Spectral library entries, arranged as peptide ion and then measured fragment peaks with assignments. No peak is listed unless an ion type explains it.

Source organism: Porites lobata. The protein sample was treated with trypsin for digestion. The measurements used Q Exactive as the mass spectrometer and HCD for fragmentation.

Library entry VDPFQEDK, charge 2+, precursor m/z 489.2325
```text
70.066 / 55 immonium P
72.081 / 82 immonium V
84.045 / 2 immonium E-18
84.081 / 8 immonium K-17
88.040 / 2 immonium D
101.071 / 5 immonium Q
120.081 / 14 immonium F
129.102 / 15 y1-18
130.087 / 8 y1-17
147.113 / 19 y1
187.108 / 45 a2
215.102 / 43 b2
217.133 / 17 int(PF-28)
245.129 / 8 int(PF)
258.108 / 4 int(QE)
262.139 / 17 y2
276.134 / 2 int(FQ)
373.189 / 7 int(PFQ)
382.184 / 100 y6^2+
391.182 / 5 y3
501.230 / 6 y4-18
502.231 / 8 int(PFQE)
519.241 / 15 y4
617.256 / 8 int(PFQED)
666.309 / 31 y5
763.361 / 44 y6
878.387 / 4 y7
```
Chance of being right: 0.99

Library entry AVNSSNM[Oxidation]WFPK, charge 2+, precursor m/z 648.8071
```text
104.053 / 4 immonium M
120.081 / 43 immonium F
129.102 / 13 y1-18
130.086 / 5 y1-17
143.118 / 100 a2
147.113 / 19 y1
157.061 / 6 int(SS-18)
171.113 / 41 b2
174.087 / 10 int(NS-28)
175.071 / 14 int(SS)
184.072 / 3 int(NS-18)
202.082 / 14 int(NS)
214.119 / 4 int(VN)
226.155 / 8 y2-18
244.165 / 62 y2
285.155 / 10 b3
391.234 / 14 y3
554.747 / 4 y9-18^2+
577.313 / 5 y4
613.282 / 11 y10^2+
724.347 / 4 y5
774.391 / 3 y6-64
838.390 / 5 y6
861.426 / 5 y7-64
925.424 / 10 y7
948.457 / 7 y8-64
1012.454 / 11 y8
1062.501 / 8 y9-64
1109.476 / 5 y9-17
1126.498 / 15 y9
```
Chance of being right: 0.99